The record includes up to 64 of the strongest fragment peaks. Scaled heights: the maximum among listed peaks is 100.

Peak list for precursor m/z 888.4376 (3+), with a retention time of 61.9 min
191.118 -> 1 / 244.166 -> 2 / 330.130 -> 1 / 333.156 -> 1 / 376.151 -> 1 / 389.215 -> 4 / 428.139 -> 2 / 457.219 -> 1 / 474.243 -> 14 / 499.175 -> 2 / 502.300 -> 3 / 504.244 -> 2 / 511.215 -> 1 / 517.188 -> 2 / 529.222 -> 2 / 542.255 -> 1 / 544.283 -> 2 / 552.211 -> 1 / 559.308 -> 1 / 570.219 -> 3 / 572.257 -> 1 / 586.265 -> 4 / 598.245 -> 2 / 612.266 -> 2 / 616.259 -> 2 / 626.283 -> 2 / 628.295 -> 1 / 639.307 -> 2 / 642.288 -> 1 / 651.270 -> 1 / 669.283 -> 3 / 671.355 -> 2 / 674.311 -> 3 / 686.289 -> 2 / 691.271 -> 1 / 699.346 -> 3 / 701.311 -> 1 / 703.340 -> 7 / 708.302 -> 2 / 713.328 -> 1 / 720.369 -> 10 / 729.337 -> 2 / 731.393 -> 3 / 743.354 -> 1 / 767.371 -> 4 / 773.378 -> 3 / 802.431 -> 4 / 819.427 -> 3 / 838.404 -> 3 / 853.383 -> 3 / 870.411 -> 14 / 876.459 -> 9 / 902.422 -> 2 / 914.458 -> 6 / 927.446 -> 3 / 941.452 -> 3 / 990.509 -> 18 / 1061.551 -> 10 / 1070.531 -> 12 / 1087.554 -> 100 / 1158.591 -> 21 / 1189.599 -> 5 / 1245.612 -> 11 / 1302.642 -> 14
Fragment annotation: 244.166 = y2, 559.308 = y5, 731.393 = y7, 802.431 = y8, 990.509 = y10, 1061.551 = y11, 1189.599 = y12, 914.458 = y19 2+, 333.156 = b3, 708.302 = b6, 773.378 = y16-NH3 2+, 691.271 = b6-NH3, 729.337 = b14-NH3 2+, 191.118 = a2
Top hit: AFNPDYKPPASASQQATSATASEVPK
Reliability: fairly confident
Elemental formula: C116H179N31O41 | Backbone bonds with an ion: 10 of 25 | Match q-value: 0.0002 | Source protein: Nuclear migration protein nudC (BN1205_021840, B6KK44) | Species: Toxoplasma gondii | Residues the ladder does not order: A1-N3, P4-Y6, P8-Q14, T17-S18, T20-A21, S22-V24, P25-K26

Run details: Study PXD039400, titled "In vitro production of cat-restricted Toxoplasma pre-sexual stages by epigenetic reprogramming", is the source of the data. The study's record names Homo sapiens and Toxoplasma gondii RH. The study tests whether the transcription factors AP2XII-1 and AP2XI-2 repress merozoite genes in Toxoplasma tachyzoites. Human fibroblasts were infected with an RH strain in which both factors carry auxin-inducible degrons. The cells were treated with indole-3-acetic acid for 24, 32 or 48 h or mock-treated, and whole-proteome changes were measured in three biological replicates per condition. Sample details: strain: RH AP2XII-1 mAID / AP2XI-2 mAID; material: infected human foreskin fibroblast cells; genotype: AP2XII-1 and AP2XI-2 conditional double knockdown (auxin-inducible degron); treatment: indole-3-acetic acid (AP2 depletion); time: 48 h; medium: DMEM with 10% fetal bovine serum. Digestion enzyme: trypsin. The spectra were recorded on Q Exactive HF.